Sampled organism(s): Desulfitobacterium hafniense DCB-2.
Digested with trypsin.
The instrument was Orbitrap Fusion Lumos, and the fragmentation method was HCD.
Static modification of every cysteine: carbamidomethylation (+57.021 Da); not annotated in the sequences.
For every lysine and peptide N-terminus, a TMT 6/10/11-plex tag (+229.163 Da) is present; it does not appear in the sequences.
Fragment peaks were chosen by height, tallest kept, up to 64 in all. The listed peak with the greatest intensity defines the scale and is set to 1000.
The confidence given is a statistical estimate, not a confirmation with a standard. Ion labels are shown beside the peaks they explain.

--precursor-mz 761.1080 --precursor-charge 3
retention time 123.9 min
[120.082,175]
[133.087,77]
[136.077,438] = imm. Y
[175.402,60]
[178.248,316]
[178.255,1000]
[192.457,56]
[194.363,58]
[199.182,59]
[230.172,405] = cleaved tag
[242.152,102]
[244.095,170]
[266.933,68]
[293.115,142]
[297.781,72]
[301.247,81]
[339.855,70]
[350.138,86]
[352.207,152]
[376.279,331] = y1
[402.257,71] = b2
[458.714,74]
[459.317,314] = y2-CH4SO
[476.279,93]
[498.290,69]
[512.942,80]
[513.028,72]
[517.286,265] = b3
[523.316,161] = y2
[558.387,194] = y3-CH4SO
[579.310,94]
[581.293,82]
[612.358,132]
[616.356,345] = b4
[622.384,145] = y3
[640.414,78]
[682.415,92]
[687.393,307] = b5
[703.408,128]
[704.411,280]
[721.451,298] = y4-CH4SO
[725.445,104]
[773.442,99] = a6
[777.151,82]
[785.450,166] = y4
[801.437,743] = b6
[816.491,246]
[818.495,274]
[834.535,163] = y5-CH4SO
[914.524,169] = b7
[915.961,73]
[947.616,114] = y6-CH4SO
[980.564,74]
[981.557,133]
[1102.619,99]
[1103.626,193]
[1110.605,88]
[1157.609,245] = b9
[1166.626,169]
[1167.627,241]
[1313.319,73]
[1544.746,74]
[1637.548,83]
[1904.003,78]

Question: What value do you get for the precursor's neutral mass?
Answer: 2280.302 Da, i.e. (m/z − 1.00728) × 3.

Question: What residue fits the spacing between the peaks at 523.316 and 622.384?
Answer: The peaks are 99.068 apart, matching valine (V) with residue mass 99.068.

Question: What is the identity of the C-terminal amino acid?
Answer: K = lysine.

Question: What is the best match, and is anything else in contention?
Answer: TADVANLQDLLLYVM[Oxidation]K
Chance of being right: 0.99

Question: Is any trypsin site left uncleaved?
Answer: None present.